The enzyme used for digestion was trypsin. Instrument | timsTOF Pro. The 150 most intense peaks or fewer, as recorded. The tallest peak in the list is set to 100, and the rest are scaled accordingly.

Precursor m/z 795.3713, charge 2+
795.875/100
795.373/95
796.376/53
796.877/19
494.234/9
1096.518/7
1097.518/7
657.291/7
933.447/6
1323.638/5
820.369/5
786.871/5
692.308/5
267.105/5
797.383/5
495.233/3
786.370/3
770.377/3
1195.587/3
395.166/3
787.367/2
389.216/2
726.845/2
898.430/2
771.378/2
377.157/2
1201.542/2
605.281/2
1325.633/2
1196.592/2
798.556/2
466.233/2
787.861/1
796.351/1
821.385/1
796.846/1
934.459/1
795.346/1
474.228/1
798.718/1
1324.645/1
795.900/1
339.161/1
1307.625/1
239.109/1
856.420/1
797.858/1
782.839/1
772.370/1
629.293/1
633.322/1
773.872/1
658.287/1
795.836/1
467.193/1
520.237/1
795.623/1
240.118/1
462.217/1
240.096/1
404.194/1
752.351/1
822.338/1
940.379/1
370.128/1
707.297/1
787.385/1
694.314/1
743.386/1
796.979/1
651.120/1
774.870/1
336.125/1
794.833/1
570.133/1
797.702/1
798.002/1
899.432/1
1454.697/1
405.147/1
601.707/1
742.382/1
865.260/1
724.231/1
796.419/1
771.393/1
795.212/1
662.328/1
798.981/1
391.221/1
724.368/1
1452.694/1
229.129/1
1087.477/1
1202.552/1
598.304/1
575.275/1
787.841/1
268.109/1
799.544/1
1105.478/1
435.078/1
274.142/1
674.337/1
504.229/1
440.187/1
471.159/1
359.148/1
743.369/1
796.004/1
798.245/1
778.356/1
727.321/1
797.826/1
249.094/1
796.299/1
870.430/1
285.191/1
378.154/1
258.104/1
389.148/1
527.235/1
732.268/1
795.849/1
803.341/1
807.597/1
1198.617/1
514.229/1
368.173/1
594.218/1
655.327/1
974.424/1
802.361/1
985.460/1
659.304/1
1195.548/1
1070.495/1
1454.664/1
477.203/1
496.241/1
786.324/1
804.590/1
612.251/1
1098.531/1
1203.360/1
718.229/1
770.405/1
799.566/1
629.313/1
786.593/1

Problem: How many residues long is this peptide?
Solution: Number of residues: 13.

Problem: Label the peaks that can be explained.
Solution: y3 (389.216), y4 (504.229), y5 (605.281), y6 (692.308), y7 (820.369), y8 (933.447), y9 (1096.518), y10 (1195.587), y10^2 (598.304), y11 (1323.638), y11^2 (662.328), y12 (1452.694), y12^2 (726.845), b2 (267.105), b3 (395.166), b4 (494.234), b5 (657.291), b6 (770.377), b7 (898.430), b8 (985.460), b10 (1201.542), y7-H2O (802.361), y7-NH3 (803.341), b2-H2O (249.094), b3-H2O (377.157), b4-NH3 (477.203), a2 (239.109), a6 (742.382), parent-H2O^2 (786.370), parent-NH3^2 (786.871), parent^2 (795.373), int. EQ-H2O (240.096), int. EQ (258.104), int. EQVY (520.237), b2 iso1 (268.109), b4 iso1 (495.233), b4 iso2 (496.241), b6 iso1 (771.378), parent-NH3^2 iso1 (787.367), b7 iso1 (899.432), y9 iso1 (1097.518), y9 iso2 (1098.531), y10 iso1 (1196.592), b10 iso1 (1202.552), y11 iso1 (1324.645)

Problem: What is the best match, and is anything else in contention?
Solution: HEQVYIQSTDVDR
How sure: 99%
Close rivals: none

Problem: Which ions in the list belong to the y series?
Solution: y3, y4, y5, y6, y7, y8, y9, y10, y11 and y12.

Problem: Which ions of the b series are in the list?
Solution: b2, b3, b4, b5, b6, b7, b8 and b10.

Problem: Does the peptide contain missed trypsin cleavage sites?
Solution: It has none.

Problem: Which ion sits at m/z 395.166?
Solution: The m/z 395.166 peak is b3, meaning the first 3 residues (HEQ), charge 1+.